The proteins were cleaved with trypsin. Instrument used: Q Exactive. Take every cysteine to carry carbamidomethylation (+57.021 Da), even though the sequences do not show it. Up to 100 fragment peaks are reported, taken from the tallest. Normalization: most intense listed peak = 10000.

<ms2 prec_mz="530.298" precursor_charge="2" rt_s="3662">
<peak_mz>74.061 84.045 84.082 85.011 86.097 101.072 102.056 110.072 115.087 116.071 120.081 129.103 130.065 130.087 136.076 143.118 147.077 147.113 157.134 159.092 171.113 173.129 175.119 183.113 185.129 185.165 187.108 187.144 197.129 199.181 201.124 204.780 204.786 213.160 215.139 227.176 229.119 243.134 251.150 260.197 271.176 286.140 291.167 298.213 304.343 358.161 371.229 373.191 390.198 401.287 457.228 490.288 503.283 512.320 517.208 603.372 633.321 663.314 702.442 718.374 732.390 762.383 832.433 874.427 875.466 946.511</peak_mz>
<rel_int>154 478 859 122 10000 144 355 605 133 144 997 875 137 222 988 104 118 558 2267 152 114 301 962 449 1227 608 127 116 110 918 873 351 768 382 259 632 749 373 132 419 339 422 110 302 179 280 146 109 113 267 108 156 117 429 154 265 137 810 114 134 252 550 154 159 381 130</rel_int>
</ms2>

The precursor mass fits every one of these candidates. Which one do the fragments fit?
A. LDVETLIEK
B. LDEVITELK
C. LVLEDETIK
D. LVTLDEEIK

Option B.

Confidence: highly likely
Labelled peaks:
m/z 74.061: imm T
m/z 84.045: imm E-H2O
m/z 84.082: imm K-NH3
m/z 86.097: imm L/I
m/z 102.056: imm E
m/z 129.103: y1-H2O
m/z 130.087: y1-NH3
m/z 147.113: y1
m/z 201.124: a2
m/z 229.119: b2
m/z 260.197: y2
m/z 358.161: b3
m/z 371.229: y3-H2O
m/z 457.228: b4
m/z 490.288: y4
m/z 603.372: y5
m/z 702.442: y6
m/z 946.511: y8